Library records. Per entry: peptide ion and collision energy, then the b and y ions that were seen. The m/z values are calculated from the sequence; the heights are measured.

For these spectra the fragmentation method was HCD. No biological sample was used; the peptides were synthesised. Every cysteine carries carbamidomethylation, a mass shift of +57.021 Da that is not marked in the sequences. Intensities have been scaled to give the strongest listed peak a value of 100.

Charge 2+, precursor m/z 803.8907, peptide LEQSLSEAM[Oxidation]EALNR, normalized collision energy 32
1. 175.119  15 <y(1)>
2. 243.134  47 <b(2)>
3. 289.162  24 <y(2)>
4. 371.193  27 <b(3)>
5. 402.246  25 <y(3)>
6. 410.703  1 <y(7)++>
7. 458.225  20 <b(4)>
8. 473.283  34 <y(4)>
9. 518.740  2 <y(9)++>
10. 571.309  4 <b(5)>
11. 575.282  1 <y(10)++>
12. 602.326  26 <y(5)>
13. 658.341  4 <b(6)>
14. 682.827  2 <y(12)++>
15. 749.361  25 <y(6)>
16. 820.398  43 <y(7)>
17. 858.420  2 <b(8)>
18. 949.441  34 <y(8)>
19. 1036.473  100 <y(9)>
20. 1149.557  27 <y(10)>
21. 1236.589  37 <y(11)>
22. 1364.647  9 <y(12)>

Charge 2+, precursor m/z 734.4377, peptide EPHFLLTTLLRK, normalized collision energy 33
1. 147.113  7 <y(1)>
2. 227.103  4 <b(2)>
3. 303.214  4 <y(2)>
4. 364.162  16 <b(3)>
5. 416.298  4 <y(3)>
6. 511.230  7 <b(4)>
7. 529.382  4 <y(4)>
8. 552.861  3 <y(9)++>
9. 621.390  100 <y(10)++>
10. 624.314  6 <b(5)>
11. 630.430  10 <y(5)>
12. 661.385  18 <b(11)++>
13. 669.916  28 <y(11)++>
14. 731.477  39 <y(6)>
15. 737.398  2 <b(6)>
16. 838.446  2 <b(7)>
17. 844.561  57 <y(7)>
18. 957.646  79 <y(8)>
19. 1104.714  58 <y(9)>
20. 1241.773  11 <y(10)>

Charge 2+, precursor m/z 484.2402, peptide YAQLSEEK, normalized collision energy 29
1. 147.113  11 <y(1)>
2. 235.108  61 <b(2)>
3. 276.155  27 <y(2)>
4. 363.166  26 <b(3)>
5. 367.190  7 <y(6)++>
6. 402.709  2 <y(7)++>
7. 405.198  10 <y(3)>
8. 476.250  3 <b(4)>
9. 492.230  62 <y(4)>
10. 605.314  81 <y(5)>
11. 733.373  100 <y(6)>
12. 804.410  92 <y(7)>

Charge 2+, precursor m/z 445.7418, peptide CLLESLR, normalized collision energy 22
1. 175.119  3 <y(1)>
2. 274.122  43 <b(2)>
3. 288.203  2 <y(2)>
4. 309.184  3 <y(5)++>
5. 375.235  14 <y(3)>
6. 387.206  13 <b(3)>
7. 504.278  37 <y(4)>
8. 516.249  3 <b(4)>
9. 617.362  100 <y(5)>
10. 730.446  6 <y(6)>

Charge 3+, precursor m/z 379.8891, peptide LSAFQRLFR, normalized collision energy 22
1. 201.123  4 <b(2)>
2. 360.219  1 <y(5)++>
3. 433.753  6 <y(6)++>
4. 469.272  44 <y(7)++>
5. 512.788  100 <y(8)++>

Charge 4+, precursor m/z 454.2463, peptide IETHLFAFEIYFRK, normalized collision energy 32
1. 225.645  2 <y(3)++>
2. 243.134  5 <b(2)>
3. 303.214  5 <y(2)>
4. 307.176  17 <y(4)++>
5. 363.719  13 <y(5)++>
6. 428.240  2 <y(6)++>
7. 450.282  39 <y(3)>
8. 481.241  13 <b(4)>
9. 490.935  5 <y(11)+++>
10. 501.774  5 <y(7)++>
11. 524.617  4 <y(12)+++>
12. 537.293  7 <y(8)++>
13. 567.631  3 <y(13)+++>
14. 594.325  3 <b(5)>
15. 610.827  8 <y(9)++>
16. 613.346  100 <y(4)>
17. 667.369  4 <y(10)++>
18. 726.430  43 <y(5)>
19. 735.898  4 <y(11)++>
20. 741.393  4 <b(6)>
21. 812.430  12 <b(7)>
22. 855.472  23 <y(6)>
23. 959.499  7 <b(8)>
24. 1002.541  7 <y(7)>
25. 1073.578  4 <y(8)>
26. 1088.541  4 <b(9)>
27. 1220.646  2 <y(9)>

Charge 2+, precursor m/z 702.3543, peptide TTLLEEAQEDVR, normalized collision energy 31
1. 175.119  9 <y(1)>
2. 203.103  30 <b(2)>
3. 274.187  65 <y(2)>
4. 316.187  27 <b(3)>
5. 389.214  10 <y(3)>
6. 429.271  8 <b(4)>
7. 488.223  3 <y(8)++>
8. 518.257  12 <y(4)>
9. 544.765  2 <y(9)++>
10. 558.313  3 <b(5)>
11. 601.307  2 <y(10)++>
12. 646.315  22 <y(5)>
13. 687.356  1 <b(6)>
14. 717.353  48 <y(6)>
15. 846.395  63 <y(7)>
16. 886.452  2 <b(8)>
17. 975.438  100 <y(8)>
18. 1088.522  64 <y(9)>
19. 1201.606  24 <y(10)>

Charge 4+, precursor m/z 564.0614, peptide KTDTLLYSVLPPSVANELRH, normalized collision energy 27
1. 156.077  4 <y(1)>
2. 373.868  8 <y(10)+++>
3. 411.563  2 <y(11)+++>
4. 425.262  1 <y(3)>
5. 461.748  2 <b(8)++>
6. 463.246  2 <y(8)++>
7. 511.773  7 <y(9)++>
8. 559.309  8 <b(5)>
9. 560.299  100 <y(10)++>
10. 616.841  20 <y(11)++>
11. 666.375  4 <y(12)++>
12. 668.347  1 <y(5)>
13. 672.393  13 <b(6)>
14. 709.891  8 <y(13)++>
15. 739.385  1 <y(6)>
16. 791.423  3 <y(14)++>
17. 835.456  4 <b(7)>
18. 922.488  4 <b(8)>
19. 1021.556  7 <b(9)>
20. 1022.538  6 <y(9)>
21. 1119.591  3 <y(10)>

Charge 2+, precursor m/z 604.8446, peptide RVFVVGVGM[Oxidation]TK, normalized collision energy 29
1. 147.113  47 <y(1)>
2. 248.160  87 <y(2)>
3. 256.177  7 <b(2)>
4. 329.705  7 <b(6)++>
5. 379.240  13 <b(7)++>
6. 395.196  13 <y(3)>
7. 403.245  13 <b(3)>
8. 407.750  20 <b(8)++>
9. 452.217  53 <y(4)>
10. 502.314  33 <b(4)>
11. 531.792  7 <b(10)++>
12. 601.382  80 <b(5)>
13. 608.307  47 <y(6)>
14. 658.404  53 <b(6)>
15. 707.376  20 <y(7)>
16. 757.472  100 <b(7)>
17. 806.444  13 <y(8)>
18. 814.493  93 <b(8)>
19. 953.512  7 <y(9)>
20. 961.529  60 <b(9)>
21. 1052.581  13 <y(10)>
22. 1062.576  33 <b(10)>

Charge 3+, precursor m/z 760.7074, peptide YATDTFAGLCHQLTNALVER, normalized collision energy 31
1. 175.119  28 <y(1)>
2. 235.108  100 <b(2)>
3. 304.162  16 <y(2)>
4. 336.155  16 <b(3)>
5. 403.230  20 <y(3)>
6. 451.182  12 <b(4)>
7. 516.314  16 <y(4)>
8. 522.296  32 <y(9)++>
9. 587.351  12 <y(5)>
10. 590.825  24 <y(10)++>
11. 670.841  28 <y(11)++>
12. 701.394  24 <y(6)>
13. 727.383  8 <y(12)++>
14. 755.893  68 <y(13)++>
15. 791.412  76 <y(14)++>
16. 802.442  52 <y(7)>
17. 864.946  56 <y(15)++>
18. 972.983  48 <y(17)++>
19. 1023.507  96 <y(18)++>
20. 1043.584  48 <y(9)>
21. 1059.026  28 <y(19)++>
22. 1180.643  32 <y(10)>
23. 1340.674  28 <y(11)>
24. 1510.779  16 <y(13)>
25. 1581.817  8 <y(14)>